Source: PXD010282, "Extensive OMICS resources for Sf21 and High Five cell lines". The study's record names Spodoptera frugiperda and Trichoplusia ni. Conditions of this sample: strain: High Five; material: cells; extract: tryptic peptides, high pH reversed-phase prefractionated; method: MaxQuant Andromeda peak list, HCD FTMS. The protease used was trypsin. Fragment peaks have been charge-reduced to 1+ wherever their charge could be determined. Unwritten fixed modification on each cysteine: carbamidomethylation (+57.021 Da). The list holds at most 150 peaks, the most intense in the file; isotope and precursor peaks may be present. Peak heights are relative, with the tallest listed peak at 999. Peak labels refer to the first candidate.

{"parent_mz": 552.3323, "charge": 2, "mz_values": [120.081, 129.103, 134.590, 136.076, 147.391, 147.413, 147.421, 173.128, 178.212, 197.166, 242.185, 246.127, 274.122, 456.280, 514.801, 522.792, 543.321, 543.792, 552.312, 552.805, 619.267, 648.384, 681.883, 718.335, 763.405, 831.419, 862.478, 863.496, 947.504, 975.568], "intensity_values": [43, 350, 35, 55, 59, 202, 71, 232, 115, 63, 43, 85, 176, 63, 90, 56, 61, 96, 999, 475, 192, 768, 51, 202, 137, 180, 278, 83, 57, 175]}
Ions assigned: 648.384 = y(5), 763.405 = y(6) +D, 862.478 = y(7) +V, 975.568 = y(8) +I, 242.185 = b(2) +KI, 456.280 = b(4) +VD, 129.103 = y(1)-H2O, 543.321 = parent-H2O^2, 120.081 = imm. F
Proposed peptide: KIVDPFTRK
Match confidence: 99%
Runners-up: none in contention
PTMs: none | Formula: C51H86N14O13 | Theoretical neutral mass: 1102.6499 Da | Matched intensity: 35% | Bond coverage: 4 of 8 | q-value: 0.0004 | From protein: Small ribosomal subunit protein eS1 (Q95V35) | Residues whose order the peaks leave open: P5-K9